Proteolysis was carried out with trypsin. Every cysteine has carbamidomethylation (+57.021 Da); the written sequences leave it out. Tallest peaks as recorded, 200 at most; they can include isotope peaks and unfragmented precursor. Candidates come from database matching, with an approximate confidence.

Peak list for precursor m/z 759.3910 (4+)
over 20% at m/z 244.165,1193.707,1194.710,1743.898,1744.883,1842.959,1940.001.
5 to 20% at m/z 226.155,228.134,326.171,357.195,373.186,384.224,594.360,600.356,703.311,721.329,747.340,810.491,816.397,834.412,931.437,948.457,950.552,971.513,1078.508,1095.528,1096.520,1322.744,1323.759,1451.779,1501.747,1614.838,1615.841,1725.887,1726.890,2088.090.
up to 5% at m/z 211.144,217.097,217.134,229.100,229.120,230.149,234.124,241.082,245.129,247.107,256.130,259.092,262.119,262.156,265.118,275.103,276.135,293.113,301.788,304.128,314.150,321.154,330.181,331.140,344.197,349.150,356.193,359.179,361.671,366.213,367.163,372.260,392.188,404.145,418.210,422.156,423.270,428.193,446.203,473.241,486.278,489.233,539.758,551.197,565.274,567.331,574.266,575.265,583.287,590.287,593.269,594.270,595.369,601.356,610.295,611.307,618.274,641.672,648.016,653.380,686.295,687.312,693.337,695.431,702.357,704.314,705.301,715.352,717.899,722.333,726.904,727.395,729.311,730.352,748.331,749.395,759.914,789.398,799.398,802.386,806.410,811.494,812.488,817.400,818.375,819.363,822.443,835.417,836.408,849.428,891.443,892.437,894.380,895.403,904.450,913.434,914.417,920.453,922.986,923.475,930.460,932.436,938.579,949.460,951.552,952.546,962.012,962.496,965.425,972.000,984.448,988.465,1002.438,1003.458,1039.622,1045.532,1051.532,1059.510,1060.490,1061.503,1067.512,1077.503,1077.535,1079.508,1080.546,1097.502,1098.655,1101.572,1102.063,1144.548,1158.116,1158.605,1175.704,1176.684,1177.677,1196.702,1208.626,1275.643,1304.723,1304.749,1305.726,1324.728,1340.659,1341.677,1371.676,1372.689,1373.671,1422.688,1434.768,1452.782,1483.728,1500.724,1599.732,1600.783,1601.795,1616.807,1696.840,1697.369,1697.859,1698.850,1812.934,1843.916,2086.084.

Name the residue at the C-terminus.
It is lysine (K).

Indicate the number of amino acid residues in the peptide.
The peptide has 27 residues.

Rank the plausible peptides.
FGGSPFQINFPVEYEEPGTKPLPMKPK, probability 0.99

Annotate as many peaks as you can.
244.165 y2+, 372.260 y3+, 600.356 y5+, 810.491 y7+, 938.579 y8+, 1039.622 y9+, 1193.707 y11+, 1322.744 y12+, 1451.779 y13+, 1614.838 y14+, 1743.898 y15+, 1842.959 y16+, 1940.001 y17+, 262.119 b3+, 349.150 b4+, 446.203 b5+, 593.269 b6+, 721.329 b7+, 834.412 b8+, 948.457 b9+, 1095.528 b10+, 226.155 y2-H2O+, 486.278 y4-NH3+, 1175.704 y11-H2O+, 1176.684 y11-NH3+, 1304.749 y12-H2O+, 1434.768 y13-NH3+, 1725.887 y15-H2O+, 962.012 y17-NH3++, 331.140 b4-H2O+, 428.193 b5-H2O+, 575.265 b6-H2O+, 703.311 b7-H2O+, 816.397 b8-H2O+, 931.437 b9-NH3+, 1077.503 b10-H2O+, 1078.508 b10-NH3+, 234.124 a3+, 321.154 a4+, 418.210 a5+, 565.274 a6+, 693.337 a7+, 211.144 PL internal, 217.134 PF-CO internal, 228.134 IN internal, 229.100 PM internal, 229.120 VE internal, 230.149 TK internal, 241.082 EE-H2O internal, 245.129 PF internal, 256.130 PGT internal, 259.092 EE internal, 265.118 EY-CO internal, 275.103 EY-H2O internal, 276.135 FQ internal, 293.113 EY internal, 326.171 PVE internal, 344.197 FPV internal, 356.193 QIN internal, 357.195 PMK internal, 373.186 PFQ internal, 384.224 PGTK internal, 404.145 EYE-H2O internal, 422.156 EYE internal, 473.241 FPVE internal, 489.233 PVEY internal, 551.197 EYEE internal, 567.331 PLPMK internal, 594.360 PGTKPL internal, 618.274 PVEYE internal, 594.270 b6+ 13C, 595.369 PGTKPL internal 13C, 601.356 y5+ 13C, 704.314 b7-H2O+ 13C, 722.333 b7+ 13C, 811.494 y7+ 13C, 817.400 b8-H2O+ 13C, 835.417 b8+ 13C, 932.436 b9-NH3+ 13C, 949.460 b9+ 13C, 1079.508 b10-NH3+ 13C, 1177.677 y11-NH3+ 13C, 1194.710 y11+ 13C, 1452.782 y13+ 13C, 1615.841 y14+ 13C, 1726.890 y15-H2O+ 13C

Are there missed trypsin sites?
The peptide contains none.

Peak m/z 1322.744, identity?
m/z 1322.744 corresponds to y12+, i.e. the last 12 residues (EPGTKPLPMKPK), charge 1+.